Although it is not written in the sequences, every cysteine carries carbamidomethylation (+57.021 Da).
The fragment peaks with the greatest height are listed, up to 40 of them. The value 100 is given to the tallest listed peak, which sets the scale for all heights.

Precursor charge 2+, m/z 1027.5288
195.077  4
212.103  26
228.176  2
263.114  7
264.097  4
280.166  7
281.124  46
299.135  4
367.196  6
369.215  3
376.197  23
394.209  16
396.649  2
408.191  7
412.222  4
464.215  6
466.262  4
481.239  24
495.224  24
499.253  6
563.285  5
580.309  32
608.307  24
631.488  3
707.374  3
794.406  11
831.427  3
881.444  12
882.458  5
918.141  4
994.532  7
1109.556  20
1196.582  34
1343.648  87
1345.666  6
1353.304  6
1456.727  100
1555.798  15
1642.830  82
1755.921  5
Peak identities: 408.191 -> y3, 495.224 -> y4, 608.307 -> y5, 707.374 -> y6, 794.406 -> y7, 881.444 -> y8, 994.532 -> y9, 1109.556 -> y10, 1196.582 -> y11, 1343.648 -> y12, 1456.727 -> y13, 1555.798 -> y14, 1642.830 -> y15, 1755.921 -> y16, 212.103 -> b2, 299.135 -> b3, 412.222 -> b4, 499.253 -> b5, 195.077 -> b2-NH3, 281.124 -> b3-H2O, 394.209 -> b4-H2O, 481.239 -> b5-H2O, 580.309 -> b6-H2O, 882.458 -> y8 iso1
ID: NPSISVIFSDLSSVLSCTK
Estimated confidence: 0.99
Alternative assignments: none found
Mods: only the fixed ones
Elemental formula: C89H148N22O31S
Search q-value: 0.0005
From protein: Protein hydE (B0X41_05830, A0AB36KES8)
Species: Helicobacter pylori

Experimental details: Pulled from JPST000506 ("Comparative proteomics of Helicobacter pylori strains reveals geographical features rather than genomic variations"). The sample: organism: Helicobacter pylori. Digestion enzyme: trypsin.